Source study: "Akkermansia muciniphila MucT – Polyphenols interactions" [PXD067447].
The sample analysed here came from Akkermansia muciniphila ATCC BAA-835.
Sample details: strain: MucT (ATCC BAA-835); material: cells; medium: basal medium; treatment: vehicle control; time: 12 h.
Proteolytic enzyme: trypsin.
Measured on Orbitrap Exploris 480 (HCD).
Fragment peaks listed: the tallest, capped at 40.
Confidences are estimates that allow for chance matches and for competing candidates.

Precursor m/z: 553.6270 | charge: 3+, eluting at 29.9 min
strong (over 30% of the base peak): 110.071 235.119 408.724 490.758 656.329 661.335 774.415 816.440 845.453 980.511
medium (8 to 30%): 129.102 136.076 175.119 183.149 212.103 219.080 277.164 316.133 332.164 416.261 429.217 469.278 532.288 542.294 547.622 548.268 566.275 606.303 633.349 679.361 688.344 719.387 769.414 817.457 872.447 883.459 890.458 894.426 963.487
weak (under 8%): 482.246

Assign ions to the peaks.
y1 at 175.119; y4 at 416.261; y5^2+ at 277.164; y6 at 656.329; y7 at 769.414; y8 at 883.459; y9 at 980.511; y9^2+ at 490.758; b2 at 235.119; b5 at 566.275; b6 at 679.361; b8 at 890.458; y9-NH3 at 963.487; y9-NH3^2+ at 482.246; b5-H2O at 548.268; b8-H2O at 872.447; precursor-H2O^3+ at 547.622; int PN at 212.103; int SM at 219.080; int PSM at 316.133; int SML at 332.164; int PSML at 429.217; imm. H at 110.071

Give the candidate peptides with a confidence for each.
HPSMLIPNLCHGLAR 0.99
Further peaks fit a co-eluting peptide: RLFDEIAPLCAERK (3+, m/z 554.30): b4 at 532.288; y5 at 606.303; b5 at 661.335; y6 at 719.387; b6 at 774.415; y7 at 816.440; b7 at 845.453